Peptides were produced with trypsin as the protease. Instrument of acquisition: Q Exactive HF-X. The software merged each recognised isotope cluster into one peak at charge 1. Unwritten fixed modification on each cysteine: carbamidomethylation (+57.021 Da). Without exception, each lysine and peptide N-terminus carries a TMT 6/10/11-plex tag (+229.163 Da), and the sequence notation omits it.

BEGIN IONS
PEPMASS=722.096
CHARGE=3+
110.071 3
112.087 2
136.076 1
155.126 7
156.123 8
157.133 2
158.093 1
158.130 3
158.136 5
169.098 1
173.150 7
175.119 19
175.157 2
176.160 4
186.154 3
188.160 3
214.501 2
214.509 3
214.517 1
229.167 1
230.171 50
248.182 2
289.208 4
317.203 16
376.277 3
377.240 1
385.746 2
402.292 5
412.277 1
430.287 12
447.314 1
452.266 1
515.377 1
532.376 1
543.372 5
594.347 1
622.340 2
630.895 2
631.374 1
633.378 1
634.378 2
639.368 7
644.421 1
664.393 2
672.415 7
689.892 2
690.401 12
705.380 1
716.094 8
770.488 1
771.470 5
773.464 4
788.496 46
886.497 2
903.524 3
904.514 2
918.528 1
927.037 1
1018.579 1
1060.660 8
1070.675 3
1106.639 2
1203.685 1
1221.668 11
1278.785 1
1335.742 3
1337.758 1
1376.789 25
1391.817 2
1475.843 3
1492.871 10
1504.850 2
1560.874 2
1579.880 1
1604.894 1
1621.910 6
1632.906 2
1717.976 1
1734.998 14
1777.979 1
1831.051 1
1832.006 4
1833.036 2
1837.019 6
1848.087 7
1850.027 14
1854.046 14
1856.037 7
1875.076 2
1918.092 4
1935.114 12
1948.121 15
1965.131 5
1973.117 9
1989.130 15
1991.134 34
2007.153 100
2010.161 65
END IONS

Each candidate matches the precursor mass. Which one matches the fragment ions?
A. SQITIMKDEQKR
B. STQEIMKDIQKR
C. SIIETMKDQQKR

It is C, SIIETMKDQQKR. How many b and y ions match? 10 for A, 6 for B and 19 for C.

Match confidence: confident
Peak annotations: 112.09 = imm R-NH3; 158.09 = y1-NH3+; 175.12 = y1+; 230.17 = cleaved tag; 289.21 = a1+; 317.20 = b1+; 402.29 = a2+; 412.28 = b2-H2O+; 430.29 = b2+; 452.27 = y5++; 515.38 = a3+; 532.38 = y2+; 543.37 = b3+; 630.90 = y6++; 644.42 = a4+; 672.42 = b4+; 705.38 = int(TMKD); 716.09 = precursor-H2O+++; 770.49 = y4-H2O+; 771.47 = y4-NH3+; 773.46 = b5+; 788.50 = y4+; 886.50 = b6-H2O+; 903.52 = y5+; 1376.79 = b8+; 1391.82 = y7+; 1475.84 = y8-NH3+; 1492.87 = y8+; 1504.85 = b9+; 1604.89 = y9-NH3+; 1621.91 = y9+; 1632.91 = b10+; 1717.98 = y10-NH3+; 1735.00 = y10+; 1831.05 = y11-NH3+; 1848.09 = y11+